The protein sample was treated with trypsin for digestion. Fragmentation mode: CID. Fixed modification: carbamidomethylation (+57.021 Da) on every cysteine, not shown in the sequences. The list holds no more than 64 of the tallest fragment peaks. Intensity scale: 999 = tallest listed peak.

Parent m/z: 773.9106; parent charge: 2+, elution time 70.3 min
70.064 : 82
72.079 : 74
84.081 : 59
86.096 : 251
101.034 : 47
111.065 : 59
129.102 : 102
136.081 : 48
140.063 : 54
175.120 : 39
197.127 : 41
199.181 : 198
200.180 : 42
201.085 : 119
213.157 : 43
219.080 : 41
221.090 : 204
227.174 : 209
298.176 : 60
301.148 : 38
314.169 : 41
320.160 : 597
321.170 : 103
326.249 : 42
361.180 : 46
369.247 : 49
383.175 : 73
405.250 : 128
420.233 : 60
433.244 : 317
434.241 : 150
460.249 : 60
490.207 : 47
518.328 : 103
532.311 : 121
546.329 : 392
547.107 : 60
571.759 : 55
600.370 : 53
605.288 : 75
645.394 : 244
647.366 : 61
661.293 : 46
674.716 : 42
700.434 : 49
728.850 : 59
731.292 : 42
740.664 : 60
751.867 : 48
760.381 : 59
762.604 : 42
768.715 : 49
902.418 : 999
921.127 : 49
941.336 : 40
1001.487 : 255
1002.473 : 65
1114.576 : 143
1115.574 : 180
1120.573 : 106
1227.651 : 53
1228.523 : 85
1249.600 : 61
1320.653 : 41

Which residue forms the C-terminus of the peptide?
Arginine (R)

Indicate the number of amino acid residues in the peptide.
The peptide is 14 residues long.

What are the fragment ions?
y1 +R at 175.120, y3 +GE at 361.180, y4 +V at 460.249, y8 at 902.418, y9 +V at 1001.487, y10 +I at 1114.576, y11 +I at 1227.651, b2 +GY at 221.090, b3 +V at 320.160, b4 +I at 433.244, b5 +I at 546.329, b6 +V at 645.394, a4 at 405.250, a5 at 518.328, VP internal at 197.127, II-CO internal at 199.181, VI internal at 213.157, II internal at 227.174, immonium P at 70.064, immonium V at 72.079, immonium L/I at 86.096, y10+i at 1115.574

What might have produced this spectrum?
GYVIIVPETDVGER
P(correct): 99%

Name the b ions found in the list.
b2, b3, b4, b5 and b6.

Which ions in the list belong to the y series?
y1, y3, y4, y8, y9, y10 and y11.

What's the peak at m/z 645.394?
At m/z 645.394: b6, corresponding to the first 6 residues (GYVIIV), charge 1+.